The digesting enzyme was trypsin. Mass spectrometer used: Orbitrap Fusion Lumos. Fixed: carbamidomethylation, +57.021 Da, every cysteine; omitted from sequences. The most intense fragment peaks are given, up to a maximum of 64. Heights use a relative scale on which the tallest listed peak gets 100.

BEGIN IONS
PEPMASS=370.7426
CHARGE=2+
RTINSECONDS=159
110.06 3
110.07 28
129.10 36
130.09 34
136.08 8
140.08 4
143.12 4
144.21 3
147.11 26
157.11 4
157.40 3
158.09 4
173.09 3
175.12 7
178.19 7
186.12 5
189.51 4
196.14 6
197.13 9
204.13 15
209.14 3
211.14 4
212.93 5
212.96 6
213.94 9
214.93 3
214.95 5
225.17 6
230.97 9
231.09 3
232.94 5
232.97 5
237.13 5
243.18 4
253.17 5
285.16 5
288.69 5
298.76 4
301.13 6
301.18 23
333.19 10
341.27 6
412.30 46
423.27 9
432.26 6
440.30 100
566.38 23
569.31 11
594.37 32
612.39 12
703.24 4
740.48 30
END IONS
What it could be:
* RIVAPGK (70%)
Measured neutral mass: 739.471 Da
Identified fragments:
b4: 440.30
a4: 412.30
y1-H2O: 129.10
y1-NH3: 130.09
b6: 594.37
precursor: 740.48
y1: 147.11
a6: 566.38
y3: 301.18
y2: 204.13
b4-NH3: 423.27
a3: 341.27
y2-H2O: 186.12
b2-NH3: 253.17
b6-H2O 2+: 288.69